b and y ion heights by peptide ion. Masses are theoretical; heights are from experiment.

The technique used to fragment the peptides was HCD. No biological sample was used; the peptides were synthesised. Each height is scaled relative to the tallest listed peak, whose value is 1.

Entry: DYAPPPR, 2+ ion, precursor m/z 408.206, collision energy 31
(175.119,0.524) y1,
(233.642,0.380) y4++,
(269.161,0.025) y5++,
(272.172,0.082) y2,
(279.098,0.409) b2,
(350.135,0.041) b3,
(350.692,0.011) y6++,
(369.224,0.248) y3,
(447.187,0.002) b4,
(466.277,1.000) y4,
(537.314,0.486) y5,
(700.378,0.004) y6

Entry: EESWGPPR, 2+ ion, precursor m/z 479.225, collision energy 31
(175.119,0.150) y1,
(259.092,0.082) b2,
(272.172,0.096) y2,
(306.666,0.002) y5++,
(346.124,0.035) b3,
(369.224,0.303) y3,
(426.246,1.000) y4,
(532.204,0.004) b4,
(612.325,0.142) y5,
(699.357,0.399) y6,
(828.400,0.025) y7

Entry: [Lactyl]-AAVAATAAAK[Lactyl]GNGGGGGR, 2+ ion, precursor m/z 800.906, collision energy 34
(144.066,0.027) b1,
(175.119,0.667) y1,
(215.103,0.534) b2,
(232.140,0.037) y2,
(289.162,0.035) y3,
(314.171,1.000) b3,
(346.183,0.050) y4,
(385.208,0.920) b4,
(403.205,0.076) y5,
(456.245,0.375) b5,
(460.226,0.116) y6,
(557.293,0.087) b6,
(574.269,0.107) y7,
(628.330,0.237) b7,
(631.291,0.722) y8,
(699.367,0.091) b8,
(831.407,0.442) y9,
(902.444,0.567) y10,
(973.481,0.644) y11,
(1044.518,0.373) y12,
(1145.566,0.406) y13,
(1198.606,0.062) b13,
(1216.603,0.274) y14,
(1287.640,0.215) y15,
(1369.671,0.082) b16

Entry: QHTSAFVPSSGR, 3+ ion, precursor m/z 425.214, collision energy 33
(175.119,0.099) y1,
(227.606,0.004) b4++,
(232.140,0.013) y2,
(252.132,0.271) y5++,
(266.125,0.082) b2,
(319.172,0.108) y3,
(367.172,0.029) b3,
(406.204,0.421) y4,
(454.204,0.019) b4,
(503.257,1.000) y5,
(525.242,0.122) b5,
(602.326,0.018) y6,
(672.310,0.188) b6,
(771.378,0.010) b7

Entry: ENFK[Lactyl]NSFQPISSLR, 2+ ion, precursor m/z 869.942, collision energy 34
(175.119,0.215) y1,
(244.093,0.257) b2,
(288.203,0.061) y2,
(375.235,0.090) y3,
(391.161,0.087) b3,
(462.267,0.261) y4,
(575.351,0.030) y5,
(591.277,0.032) b4,
(672.404,1.000) y6,
(705.320,0.018) b5,
(800.462,0.297) y7,
(947.531,0.318) y8,
(1034.563,0.445) y9,
(1148.606,0.864) y10,
(1348.722,0.241) y11,
(1495.790,0.057) y12

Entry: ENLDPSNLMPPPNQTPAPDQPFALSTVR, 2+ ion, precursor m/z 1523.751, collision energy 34
(175.119,0.364) y1,
(883.416,0.271) b8,
(890.509,0.341) y8,
(968.500,1.000) y18++,
(1017.026,0.920) y19++,
(1018.568,0.494) y9,
(1230.648,0.329) y11,
(1398.738,0.874) y13

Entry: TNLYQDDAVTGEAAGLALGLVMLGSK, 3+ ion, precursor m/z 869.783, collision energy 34
(147.113,0.105) y1,
(216.098,0.564) b2,
(234.145,0.117) y2,
(291.166,0.457) y3,
(329.182,0.432) b3,
(404.250,0.397) y4,
(459.278,0.012) y9++,
(492.245,0.135) b4,
(535.291,0.452) y5,
(620.304,0.087) b5,
(634.359,0.297) y6,
(735.331,0.034) b6,
(747.443,0.204) y7,
(804.465,1.000) y8,
(850.358,0.069) b7,
(917.549,0.520) y9,
(921.395,0.243) b8,
(988.586,0.556) y10,
(1020.463,0.321) b9,
(1101.670,0.082) y11,
(1121.511,0.123) b10,
(1158.692,0.333) y12,
(1178.532,0.079) b11,
(1229.729,0.149) y13,
(1300.766,0.051) y14,
(1307.575,0.082) b12,
(1378.612,0.019) b13,
(1506.671,0.093) b15

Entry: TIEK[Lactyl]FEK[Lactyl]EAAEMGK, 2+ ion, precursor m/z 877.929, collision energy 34
(147.113,0.238) y1,
(204.134,0.505) y2,
(215.139,0.620) b2,
(335.175,0.536) y3,
(344.182,0.140) b3,
(464.217,0.449) y4,
(535.254,0.469) y5,
(544.298,0.155) b4,
(606.284,0.557) y10++,
(606.292,0.557) y6,
(691.366,0.050) b5,
(706.342,0.058) y11++,
(735.334,0.532) y7,
(935.450,0.522) y8,
(1064.493,0.682) y9,
(1211.561,1.000) y10,
(1220.604,0.035) b9,
(1411.677,0.297) y11,
(1540.720,0.281) y12